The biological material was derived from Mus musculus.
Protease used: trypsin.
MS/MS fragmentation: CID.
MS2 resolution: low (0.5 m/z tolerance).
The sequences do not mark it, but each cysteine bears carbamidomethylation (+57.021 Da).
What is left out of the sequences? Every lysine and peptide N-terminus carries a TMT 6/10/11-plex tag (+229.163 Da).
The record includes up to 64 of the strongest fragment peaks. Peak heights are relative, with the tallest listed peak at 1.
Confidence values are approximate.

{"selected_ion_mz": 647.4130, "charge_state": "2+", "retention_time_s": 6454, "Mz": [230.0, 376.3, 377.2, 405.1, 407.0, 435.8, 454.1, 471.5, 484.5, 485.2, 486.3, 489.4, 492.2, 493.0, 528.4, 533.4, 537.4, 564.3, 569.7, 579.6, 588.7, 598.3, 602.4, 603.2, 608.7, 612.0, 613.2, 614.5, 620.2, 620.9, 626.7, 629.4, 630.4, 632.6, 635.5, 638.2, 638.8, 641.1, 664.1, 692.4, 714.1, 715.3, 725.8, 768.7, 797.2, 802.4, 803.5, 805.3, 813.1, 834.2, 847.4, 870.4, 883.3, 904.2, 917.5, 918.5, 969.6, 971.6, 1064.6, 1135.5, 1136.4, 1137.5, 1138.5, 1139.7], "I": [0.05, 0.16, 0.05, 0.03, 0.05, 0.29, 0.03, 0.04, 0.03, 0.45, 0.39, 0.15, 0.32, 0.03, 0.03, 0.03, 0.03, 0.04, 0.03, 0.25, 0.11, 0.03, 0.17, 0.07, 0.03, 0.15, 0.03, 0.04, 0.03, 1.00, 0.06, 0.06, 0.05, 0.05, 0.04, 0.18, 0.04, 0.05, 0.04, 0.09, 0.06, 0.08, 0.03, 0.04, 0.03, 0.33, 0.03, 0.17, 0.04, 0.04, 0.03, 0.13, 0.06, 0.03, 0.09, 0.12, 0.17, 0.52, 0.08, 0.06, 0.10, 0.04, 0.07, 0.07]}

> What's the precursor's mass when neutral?
In daltons, 1292.811, from (m/z − 1.00728) × 2.

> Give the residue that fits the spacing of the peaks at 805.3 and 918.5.
Subtraction gives 113.2, which matches the residue mass of leucine or isoleucine (L/I) (113.1).

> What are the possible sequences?
FDSLLLK (confidence 99%)

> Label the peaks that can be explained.
y5 = 802.4 | b2 = 492.2 | precursor-H2O^2 = 638.2 | b5 = 805.3 | y3 = 602.4 | y1 = 376.3 | y2 = 489.4 | b6 = 918.5 | y6 = 917.5 | b4 = 692.4 | y5 M+1 = 803.5